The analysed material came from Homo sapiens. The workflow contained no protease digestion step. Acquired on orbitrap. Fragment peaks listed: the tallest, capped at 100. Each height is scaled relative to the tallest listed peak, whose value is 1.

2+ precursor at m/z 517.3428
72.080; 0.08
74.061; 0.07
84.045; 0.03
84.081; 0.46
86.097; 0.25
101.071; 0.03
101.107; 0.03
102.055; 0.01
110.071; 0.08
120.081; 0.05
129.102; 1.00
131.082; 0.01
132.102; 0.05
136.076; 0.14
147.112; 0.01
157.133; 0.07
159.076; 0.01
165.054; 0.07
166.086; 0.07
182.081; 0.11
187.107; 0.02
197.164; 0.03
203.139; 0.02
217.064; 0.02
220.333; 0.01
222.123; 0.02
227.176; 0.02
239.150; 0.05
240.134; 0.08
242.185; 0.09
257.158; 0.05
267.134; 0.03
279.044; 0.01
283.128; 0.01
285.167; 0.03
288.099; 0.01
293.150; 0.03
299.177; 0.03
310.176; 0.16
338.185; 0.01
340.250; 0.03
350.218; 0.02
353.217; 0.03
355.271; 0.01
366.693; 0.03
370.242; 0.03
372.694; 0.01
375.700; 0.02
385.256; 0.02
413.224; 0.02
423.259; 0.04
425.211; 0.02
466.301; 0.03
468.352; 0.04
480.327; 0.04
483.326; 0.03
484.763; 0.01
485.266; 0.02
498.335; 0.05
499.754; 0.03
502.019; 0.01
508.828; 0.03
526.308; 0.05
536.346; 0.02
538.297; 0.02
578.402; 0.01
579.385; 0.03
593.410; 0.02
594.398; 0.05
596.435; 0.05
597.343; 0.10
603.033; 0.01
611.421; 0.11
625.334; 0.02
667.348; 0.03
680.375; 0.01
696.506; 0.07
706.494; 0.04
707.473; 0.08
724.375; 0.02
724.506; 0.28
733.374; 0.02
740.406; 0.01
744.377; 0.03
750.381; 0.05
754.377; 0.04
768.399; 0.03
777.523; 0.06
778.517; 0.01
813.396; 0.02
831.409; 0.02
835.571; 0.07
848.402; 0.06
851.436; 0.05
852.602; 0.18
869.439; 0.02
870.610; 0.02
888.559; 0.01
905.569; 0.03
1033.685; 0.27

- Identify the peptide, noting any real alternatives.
  KQKLILKY (0.99)

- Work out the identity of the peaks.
  84.05 immonium Q-NH3, 84.08 immonium K-NH3, 86.10 immonium L/I, 101.07 immonium Q, 101.11 a1, 136.08 immonium Y, 182.08 y1, 239.15 b2-H2O, 240.13 b2-NH3, 257.16 b2, 293.15 y2-NH3, 310.18 y2, 355.27 internal KLI, 370.24 internal QKL, 385.26 b3, 423.26 y3, 468.35 internal KLIL, 480.33 b4-H2O, 483.33 internal QKLI, 498.34 b4, 508.83 p-NH3++, 536.35 y4, 593.41 b5-H2O, 594.40 b5-NH3, 611.42 b5, 706.49 b6-H2O, 707.47 b6-NH3, 724.51 b6, 777.52 y6, 835.57 b7-NH3, 852.60 b7, 888.56 y7-NH3, 905.57 y7

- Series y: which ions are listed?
  y1, y2, y3, y4, y6 and y7.

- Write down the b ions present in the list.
  b2, b3, b4, b5, b6 and b7.

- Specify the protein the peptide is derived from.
  E3 ubiquitin-protein ligase makorin-1 (MKRN1, Q9UHC7), residues 354 to 361.

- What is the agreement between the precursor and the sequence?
  The error is +1.4 ppm, given a calculated m/z of 517.3421.